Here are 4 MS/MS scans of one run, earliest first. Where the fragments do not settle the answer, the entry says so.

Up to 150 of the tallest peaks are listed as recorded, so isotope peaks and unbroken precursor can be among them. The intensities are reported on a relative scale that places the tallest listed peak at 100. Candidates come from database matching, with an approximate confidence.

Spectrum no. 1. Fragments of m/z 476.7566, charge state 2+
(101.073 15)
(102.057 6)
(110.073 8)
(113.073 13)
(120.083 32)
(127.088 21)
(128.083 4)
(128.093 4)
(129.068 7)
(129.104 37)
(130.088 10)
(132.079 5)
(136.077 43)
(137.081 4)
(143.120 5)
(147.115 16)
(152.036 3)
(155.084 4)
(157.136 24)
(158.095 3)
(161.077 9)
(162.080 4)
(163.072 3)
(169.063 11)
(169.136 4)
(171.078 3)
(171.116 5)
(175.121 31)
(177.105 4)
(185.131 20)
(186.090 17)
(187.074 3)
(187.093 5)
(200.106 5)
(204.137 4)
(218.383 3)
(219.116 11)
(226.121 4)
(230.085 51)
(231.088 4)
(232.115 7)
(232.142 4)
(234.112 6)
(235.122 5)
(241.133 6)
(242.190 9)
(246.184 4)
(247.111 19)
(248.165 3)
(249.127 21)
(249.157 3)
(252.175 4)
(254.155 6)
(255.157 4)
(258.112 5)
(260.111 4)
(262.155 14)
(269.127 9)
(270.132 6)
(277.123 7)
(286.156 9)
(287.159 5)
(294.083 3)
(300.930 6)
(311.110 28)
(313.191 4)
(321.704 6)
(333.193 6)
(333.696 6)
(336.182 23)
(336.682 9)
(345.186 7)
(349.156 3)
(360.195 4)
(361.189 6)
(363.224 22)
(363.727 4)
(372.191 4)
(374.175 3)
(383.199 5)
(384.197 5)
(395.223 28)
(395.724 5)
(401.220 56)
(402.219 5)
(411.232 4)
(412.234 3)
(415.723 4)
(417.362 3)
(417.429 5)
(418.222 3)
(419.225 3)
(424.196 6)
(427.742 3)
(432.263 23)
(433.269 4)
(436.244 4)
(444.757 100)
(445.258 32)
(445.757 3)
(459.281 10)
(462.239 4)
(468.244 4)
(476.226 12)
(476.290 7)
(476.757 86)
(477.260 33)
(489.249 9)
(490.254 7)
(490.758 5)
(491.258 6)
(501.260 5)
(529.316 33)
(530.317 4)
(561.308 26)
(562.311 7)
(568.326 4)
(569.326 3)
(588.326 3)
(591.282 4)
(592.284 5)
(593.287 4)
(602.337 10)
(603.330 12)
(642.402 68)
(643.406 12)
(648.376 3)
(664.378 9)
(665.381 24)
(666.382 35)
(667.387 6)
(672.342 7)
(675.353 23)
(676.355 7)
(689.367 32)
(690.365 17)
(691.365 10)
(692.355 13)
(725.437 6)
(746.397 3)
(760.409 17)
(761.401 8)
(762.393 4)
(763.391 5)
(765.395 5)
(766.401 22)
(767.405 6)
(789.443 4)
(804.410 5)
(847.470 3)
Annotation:
ion	m/z
immonium E	102.057
immonium Y	136.077
immonium Y M+1	137.081
y1-NH3	158.095
y1	175.121
b2-CH4SO	247.111
y2-H2O	286.156
b2	311.110
y5-NH3++	313.191
y5++	321.704
b3-CH4SO	360.195
y6-CH4SO++	363.224
y6-CH4SO++ M+1	363.727
y3-NH3	384.197
y6++	395.223
y6++ M+1	395.724
y3	401.220
b3	424.196
p-CH4SO++	444.757
p-CH4SO++ M+1	445.258
p-CH4SO++ M+2	445.757
p-NH3++	468.244
p++	476.757
p++ M+1	477.260
y4	529.316
y4 M+1	530.317
y5	642.402
y5 M+1	643.406
y6-CH4SO	725.437
y6	789.443
Top hit: YM[+15.9949]LKPER 99%
Calculated mass: 951.4848 Da; Mass error: +14.5 ppm; Explained intensity: 39%; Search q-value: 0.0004; Source protein: Alpha-glycerophosphate oxidase (RAK27_15370, A0AAW9JXK7); Location: 139-145; Protein's organism: Carnobacterium maltaromaticum; Order not fixed by the main ion series: P5-E6

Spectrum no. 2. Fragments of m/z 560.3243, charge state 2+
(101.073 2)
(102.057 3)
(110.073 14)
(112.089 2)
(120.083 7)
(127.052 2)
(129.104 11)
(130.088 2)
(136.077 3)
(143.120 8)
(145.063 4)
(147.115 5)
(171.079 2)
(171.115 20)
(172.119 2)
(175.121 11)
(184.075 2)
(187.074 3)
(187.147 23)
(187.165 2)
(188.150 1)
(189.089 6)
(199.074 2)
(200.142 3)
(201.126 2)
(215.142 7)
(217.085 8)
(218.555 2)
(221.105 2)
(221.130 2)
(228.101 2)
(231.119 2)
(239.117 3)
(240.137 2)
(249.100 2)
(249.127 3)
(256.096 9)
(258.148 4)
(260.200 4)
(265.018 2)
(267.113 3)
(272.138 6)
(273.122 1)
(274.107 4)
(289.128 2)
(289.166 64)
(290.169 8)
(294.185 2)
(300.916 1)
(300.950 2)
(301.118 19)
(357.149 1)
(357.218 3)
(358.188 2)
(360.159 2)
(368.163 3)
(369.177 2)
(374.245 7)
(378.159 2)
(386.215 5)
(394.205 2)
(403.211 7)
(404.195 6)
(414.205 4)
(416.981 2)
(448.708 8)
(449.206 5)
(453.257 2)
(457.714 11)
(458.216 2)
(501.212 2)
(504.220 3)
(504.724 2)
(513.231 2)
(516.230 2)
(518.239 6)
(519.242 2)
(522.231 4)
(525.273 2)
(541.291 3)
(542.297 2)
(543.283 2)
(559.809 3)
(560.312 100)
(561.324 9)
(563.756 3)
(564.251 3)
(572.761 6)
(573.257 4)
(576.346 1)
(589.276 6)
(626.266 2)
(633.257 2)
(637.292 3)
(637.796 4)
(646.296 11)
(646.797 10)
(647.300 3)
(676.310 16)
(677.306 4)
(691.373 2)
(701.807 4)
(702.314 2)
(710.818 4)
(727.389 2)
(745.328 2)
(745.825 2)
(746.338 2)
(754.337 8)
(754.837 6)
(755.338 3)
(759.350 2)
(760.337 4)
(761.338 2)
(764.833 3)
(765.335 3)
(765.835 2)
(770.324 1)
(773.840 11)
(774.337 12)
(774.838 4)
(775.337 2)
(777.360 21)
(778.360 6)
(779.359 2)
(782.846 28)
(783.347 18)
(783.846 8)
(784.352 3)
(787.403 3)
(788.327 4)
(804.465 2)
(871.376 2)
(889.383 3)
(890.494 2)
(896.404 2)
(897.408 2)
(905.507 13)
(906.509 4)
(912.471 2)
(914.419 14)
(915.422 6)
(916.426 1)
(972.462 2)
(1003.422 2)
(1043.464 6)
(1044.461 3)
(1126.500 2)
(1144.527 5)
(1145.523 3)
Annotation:
ion	m/z
immonium E	102.057
y1-H2O	129.104
y1-NH3	130.088
y1	147.115
a2	187.147
a2 M+1	188.150
b2	215.142
y8++	453.257
y5	576.346
y6	691.373
y7	804.465
y8	905.507
y8 M+1	906.509
Top hit: TITLDETAKK 80%

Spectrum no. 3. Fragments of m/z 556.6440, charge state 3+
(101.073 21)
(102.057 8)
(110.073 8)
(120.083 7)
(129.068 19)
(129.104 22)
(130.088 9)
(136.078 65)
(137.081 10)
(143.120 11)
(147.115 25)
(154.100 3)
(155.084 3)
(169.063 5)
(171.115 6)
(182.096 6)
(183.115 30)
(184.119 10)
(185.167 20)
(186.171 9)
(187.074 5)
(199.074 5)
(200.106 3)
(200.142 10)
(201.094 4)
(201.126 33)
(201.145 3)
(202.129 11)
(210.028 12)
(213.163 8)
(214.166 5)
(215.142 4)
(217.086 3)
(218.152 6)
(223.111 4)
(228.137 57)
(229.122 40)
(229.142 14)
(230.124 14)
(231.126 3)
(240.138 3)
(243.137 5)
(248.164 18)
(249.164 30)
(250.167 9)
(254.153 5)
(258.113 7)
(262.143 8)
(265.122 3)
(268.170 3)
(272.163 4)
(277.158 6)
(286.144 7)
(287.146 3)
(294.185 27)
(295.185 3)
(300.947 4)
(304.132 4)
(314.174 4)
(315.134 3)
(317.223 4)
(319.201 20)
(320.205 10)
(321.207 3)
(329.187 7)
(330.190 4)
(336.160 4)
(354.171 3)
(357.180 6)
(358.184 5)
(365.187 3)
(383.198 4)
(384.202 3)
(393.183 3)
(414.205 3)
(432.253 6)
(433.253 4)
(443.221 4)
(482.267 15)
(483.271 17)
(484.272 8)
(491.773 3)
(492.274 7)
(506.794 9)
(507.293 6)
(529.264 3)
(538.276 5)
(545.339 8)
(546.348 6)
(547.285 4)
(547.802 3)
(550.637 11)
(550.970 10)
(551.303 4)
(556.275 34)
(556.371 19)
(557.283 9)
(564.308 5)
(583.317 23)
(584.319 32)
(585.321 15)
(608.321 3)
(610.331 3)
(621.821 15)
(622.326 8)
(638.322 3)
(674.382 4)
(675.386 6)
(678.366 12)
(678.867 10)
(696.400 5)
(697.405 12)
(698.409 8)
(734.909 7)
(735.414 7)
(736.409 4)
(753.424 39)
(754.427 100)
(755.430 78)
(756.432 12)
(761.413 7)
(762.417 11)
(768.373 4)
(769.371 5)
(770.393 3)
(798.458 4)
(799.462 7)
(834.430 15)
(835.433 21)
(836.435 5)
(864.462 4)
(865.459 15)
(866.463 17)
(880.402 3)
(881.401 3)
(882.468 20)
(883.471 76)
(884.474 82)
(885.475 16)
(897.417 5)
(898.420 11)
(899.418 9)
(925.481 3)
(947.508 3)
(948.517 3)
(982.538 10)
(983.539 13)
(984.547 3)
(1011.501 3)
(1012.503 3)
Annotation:
ion	m/z
a1	101.073
immonium H	110.073
immonium F	120.083
y1-H2O	129.104
y1-NH3	130.088
y1	147.115
b2-H2O	182.096
b2	200.106
y2-NH3	277.158
y2	294.185
y9++	506.794
y9++ M+1	507.293
p-H2O+++	550.637
p-H2O+++ M+1	550.970
p-H2O+++ M+2	551.303
y10++	564.308
b12-H2O++	610.331
y11++	621.821
y11++ M+1	622.326
b6-H2O	638.322
y12++	678.366
y12++ M+1	678.867
y13++	734.909
y13++ M+1	735.414
y7	799.462
Top hit: QAIIDDGRPAVTHFK 90%
Calculated mass: 1666.8791 Da; Mass error: +18.6 ppm; Explained intensity: 14%; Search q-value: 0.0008; Source protein: Pseudouridine synthase (RAK27_04640, A0AAW9JMW6); Location: 200-214; Protein's organism: Carnobacterium maltaromaticum; Order not fixed by the main ion series: Q1-A2, G7-R8, P9-H13
Looks chimeric with: GAVEGITYATK (2+), giving b2 129.068, b3 228.137, y2 248.164, y3 319.201, b4 357.180, b5 414.205, y4 482.267, y5 583.317, y6 696.400, y7 753.424, y8 882.468

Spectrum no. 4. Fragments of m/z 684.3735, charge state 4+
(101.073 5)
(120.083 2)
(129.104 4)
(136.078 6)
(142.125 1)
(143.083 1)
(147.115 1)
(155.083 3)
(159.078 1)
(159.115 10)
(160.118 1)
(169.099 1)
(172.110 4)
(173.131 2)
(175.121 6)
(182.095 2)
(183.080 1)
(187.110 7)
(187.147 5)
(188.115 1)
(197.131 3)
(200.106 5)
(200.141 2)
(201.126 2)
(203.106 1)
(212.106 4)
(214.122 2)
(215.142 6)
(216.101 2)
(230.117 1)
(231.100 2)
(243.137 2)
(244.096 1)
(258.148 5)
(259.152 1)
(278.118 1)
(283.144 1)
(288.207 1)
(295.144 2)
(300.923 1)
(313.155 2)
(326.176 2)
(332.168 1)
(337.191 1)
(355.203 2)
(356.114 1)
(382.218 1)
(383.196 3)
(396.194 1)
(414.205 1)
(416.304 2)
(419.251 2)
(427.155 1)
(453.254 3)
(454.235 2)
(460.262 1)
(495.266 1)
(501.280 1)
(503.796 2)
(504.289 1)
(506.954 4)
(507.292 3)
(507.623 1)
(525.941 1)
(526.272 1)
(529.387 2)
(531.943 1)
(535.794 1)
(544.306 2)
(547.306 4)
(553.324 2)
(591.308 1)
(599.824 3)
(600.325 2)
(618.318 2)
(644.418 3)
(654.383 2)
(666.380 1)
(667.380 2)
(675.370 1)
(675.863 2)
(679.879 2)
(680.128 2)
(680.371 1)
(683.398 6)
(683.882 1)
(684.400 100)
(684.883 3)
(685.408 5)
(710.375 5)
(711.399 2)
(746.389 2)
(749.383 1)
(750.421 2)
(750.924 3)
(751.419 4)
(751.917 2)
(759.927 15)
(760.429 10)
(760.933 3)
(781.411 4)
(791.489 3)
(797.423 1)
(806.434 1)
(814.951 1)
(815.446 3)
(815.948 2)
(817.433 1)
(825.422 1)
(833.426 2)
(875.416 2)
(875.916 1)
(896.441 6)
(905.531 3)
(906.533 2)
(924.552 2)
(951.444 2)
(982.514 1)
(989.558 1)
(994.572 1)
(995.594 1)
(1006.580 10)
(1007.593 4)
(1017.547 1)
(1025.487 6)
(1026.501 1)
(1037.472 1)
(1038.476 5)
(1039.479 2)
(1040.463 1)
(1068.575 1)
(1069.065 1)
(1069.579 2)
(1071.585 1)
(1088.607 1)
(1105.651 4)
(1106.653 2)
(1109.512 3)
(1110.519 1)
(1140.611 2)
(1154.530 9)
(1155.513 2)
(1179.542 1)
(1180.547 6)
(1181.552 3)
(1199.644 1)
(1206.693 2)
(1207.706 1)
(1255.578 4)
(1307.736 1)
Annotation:
ion	m/z
a1	101.073
immonium F	120.083
immonium Y	136.078
a2	172.110
y1	175.121
b2-H2O	182.095
b2-NH3	183.080
b2	200.106
y3-NH3++	200.141
b3-H2O	283.144
int(PNT-H2O)	295.144
int(PNT)	313.155
int(PAY)	332.168
b4-H2O	382.218
b4-NH3	383.196
int(PNTT)	414.205
y3	416.304
b5-H2O	453.254
b5-NH3	454.235
int(KPAY)	460.262
y8++	503.796
y13+++	506.954
y13+++ M+1	507.292
y13+++ M+2	507.623
y4	529.387
b11-H2O++	535.794
y9++	553.324
b12-H2O++	599.824
b12-H2O++ M+1	600.325
y5	644.418
y11++	654.383
p-H2O++++	679.879
p-NH3++++	680.128
y18+++	680.371
y12++	711.399
b8-NH3	750.421
y13-H2O++	750.924
y13-NH3++	751.419
y13-NH3++ M+1	751.917
y13++	759.927
y13++ M+1	760.429
y13++ M+2	760.933
y6	791.489
y14-H2O++	814.951
y14-NH3++	815.446
y14-NH3++ M+1	815.948
y7	905.531
y7 M+1	906.533
y8-NH3	989.558
y8	1006.580
b10	1017.547
y19++	1068.575
y9	1105.651
y9 M+1	1106.653
y10	1206.693
y10 M+1	1207.706
y11	1307.736
Top hit: QATVAKPAYSAQPNTTVTNFDILKR 90%
Calculated mass: 2733.4450 Da; Mass error: +7.3 ppm; Explained intensity: 33%; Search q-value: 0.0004; Source protein: Cell cycle protein GpsB (gpsB, A0AAW9JY55); Location: 66-90; Protein's organism: Carnobacterium maltaromaticum; Order not fixed by the main ion series: Q1-A2, T3-K6, A8-S10, A11-Q12, L23-K24
Looks chimeric with: ITEEDAYQMIR (2+), giving b2 215.142, y2 288.207, y3 419.251, y4 547.306, y5 710.375, y6 781.411, y7 896.441, y8 1025.487, y9 1154.530, y10 1255.578

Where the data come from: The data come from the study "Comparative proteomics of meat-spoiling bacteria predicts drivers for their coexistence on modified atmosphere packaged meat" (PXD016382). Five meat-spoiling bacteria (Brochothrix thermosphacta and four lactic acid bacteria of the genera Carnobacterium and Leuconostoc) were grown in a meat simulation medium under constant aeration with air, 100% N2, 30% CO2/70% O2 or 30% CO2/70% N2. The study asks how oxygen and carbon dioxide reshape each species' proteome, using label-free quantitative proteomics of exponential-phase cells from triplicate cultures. Sample conditions: material: bacterial cells; medium: meat simulation medium; time: exponential growth phase. Proteins were cut into peptides with trypsin. Mass spectrometer Q Exactive HF-X, fragmentation HCD.